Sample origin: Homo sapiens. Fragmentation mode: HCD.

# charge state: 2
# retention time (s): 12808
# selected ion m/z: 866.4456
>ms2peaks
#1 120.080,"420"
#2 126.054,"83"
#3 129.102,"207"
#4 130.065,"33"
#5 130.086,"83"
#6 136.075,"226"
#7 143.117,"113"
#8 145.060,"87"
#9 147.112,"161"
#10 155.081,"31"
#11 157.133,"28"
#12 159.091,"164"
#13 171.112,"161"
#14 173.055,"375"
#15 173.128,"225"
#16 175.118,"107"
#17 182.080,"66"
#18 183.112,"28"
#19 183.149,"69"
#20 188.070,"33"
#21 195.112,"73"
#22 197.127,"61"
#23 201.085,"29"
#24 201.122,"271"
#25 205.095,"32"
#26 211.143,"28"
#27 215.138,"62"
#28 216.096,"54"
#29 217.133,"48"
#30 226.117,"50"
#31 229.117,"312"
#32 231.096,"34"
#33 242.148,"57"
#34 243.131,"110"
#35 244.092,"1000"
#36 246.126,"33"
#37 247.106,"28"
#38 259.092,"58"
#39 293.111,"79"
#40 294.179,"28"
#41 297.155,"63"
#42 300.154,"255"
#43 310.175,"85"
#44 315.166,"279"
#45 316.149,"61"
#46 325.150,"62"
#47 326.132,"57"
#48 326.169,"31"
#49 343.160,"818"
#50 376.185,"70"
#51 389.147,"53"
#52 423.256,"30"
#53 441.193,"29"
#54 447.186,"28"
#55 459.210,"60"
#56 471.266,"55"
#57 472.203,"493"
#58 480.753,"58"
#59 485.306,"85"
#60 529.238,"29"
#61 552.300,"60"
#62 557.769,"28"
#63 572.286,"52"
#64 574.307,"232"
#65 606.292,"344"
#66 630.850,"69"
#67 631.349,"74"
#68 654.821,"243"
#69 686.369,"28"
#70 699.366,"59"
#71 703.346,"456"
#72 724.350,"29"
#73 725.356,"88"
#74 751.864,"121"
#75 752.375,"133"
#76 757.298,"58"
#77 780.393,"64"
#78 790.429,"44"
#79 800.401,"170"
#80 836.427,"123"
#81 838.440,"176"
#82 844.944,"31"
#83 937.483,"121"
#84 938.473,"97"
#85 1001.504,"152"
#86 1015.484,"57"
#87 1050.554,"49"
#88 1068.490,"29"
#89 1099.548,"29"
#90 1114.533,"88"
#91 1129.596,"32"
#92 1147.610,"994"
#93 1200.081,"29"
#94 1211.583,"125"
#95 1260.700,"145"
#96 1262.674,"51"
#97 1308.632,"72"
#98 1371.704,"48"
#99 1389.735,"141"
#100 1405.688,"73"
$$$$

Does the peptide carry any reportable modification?
Yes, record carbamylation on the N-terminus.

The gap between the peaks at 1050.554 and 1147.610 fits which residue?
The spacing comes out at 97.056. That corresponds to proline (P), residue mass 97.053.

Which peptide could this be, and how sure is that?
(carb)-EAVELPLTHFELYK - 0.99

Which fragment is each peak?
147.112 -> y1; 310.175 -> y2; 423.256 -> y3; 552.300 -> y4; 699.366 -> y5; 836.427 -> y6; 937.483 -> y7; 1050.554 -> y8; 1147.610 -> y9; 574.307 -> y9 2+; 1260.700 -> y10; 630.850 -> y10 2+; 1389.735 -> y11; 173.055 -> b1; 244.092 -> b2; 343.160 -> b3; 472.203 -> b4; 129.102 -> y1-H2O; 130.086 -> y1-NH3; 1129.596 -> y9-H2O; 686.369 -> y11-H2O 2+; 325.150 -> b3-H2O; 145.060 -> a1; 216.096 -> a2; 315.166 -> a3; 143.117 -> internal AV-CO; 171.112 -> internal AV; 183.149 -> internal LP-CO; 197.127 -> internal LT-H2O; 201.122 -> internal VE-CO; 211.143 -> internal LP; 215.138 -> internal LT; 229.117 -> internal VE; 243.131 -> internal EL; 300.154 -> internal AVE; 725.356 -> internal PLTHFE; 120.080 -> immonium F; 136.075 -> immonium Y; 631.349 -> y10 2+ isotope

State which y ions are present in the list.
y1, y2, y3, y4, y5, y6, y7, y8, y9, y10 and y11.